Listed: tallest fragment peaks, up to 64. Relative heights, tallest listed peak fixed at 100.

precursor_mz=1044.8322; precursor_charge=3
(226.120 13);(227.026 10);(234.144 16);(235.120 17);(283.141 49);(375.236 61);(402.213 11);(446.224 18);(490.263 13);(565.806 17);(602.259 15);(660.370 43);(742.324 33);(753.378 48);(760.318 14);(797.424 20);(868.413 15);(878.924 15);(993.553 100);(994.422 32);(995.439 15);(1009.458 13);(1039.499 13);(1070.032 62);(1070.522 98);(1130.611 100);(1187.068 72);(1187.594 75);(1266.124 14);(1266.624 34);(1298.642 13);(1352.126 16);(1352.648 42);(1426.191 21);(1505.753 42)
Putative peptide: GPQFGDSAPHPWVGGHPYDHPVHGIDISR (prob. 0.90)
Modifications: none
Intensity explained: 67%
Source protein: Glycoside hydrolase, family 25 (Pden_2185, A1B433)
Position in protein: 35-63
Residues the ladder does not order: G1-Q3, G5-D6, S7-A8, P9-H10, P11-V13, G14-H16, P17-D19, P21-V22, G24-I25, I27-R29
Labelled peaks: 226.12: internal PQ | 235.12: internal PH | 283.14: b3 | 375.24: y3 | 490.26: y4 | 565.81: y10(2+) | 602.26: b6 | 660.37: y6 | 742.32: b8-18 | 753.38: y13(2+) | 760.32: b8 | 797.42: y7 | 878.92: y16(2+) | 993.55: y9 | 1070.03: y19(2+) | 1130.61: y10 | 1187.07: y21(2+) | 1266.12: y23(2+) | 1266.62: y23(2+) 13C | 1352.13: y25(2+) | 1505.75: y13

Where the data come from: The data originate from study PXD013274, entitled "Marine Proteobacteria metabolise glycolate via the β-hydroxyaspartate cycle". Sampled organism(s): Paracoccus denitrificans PD1222. The sample was digested using trypsin. The mass spectrometer was Q Exactive.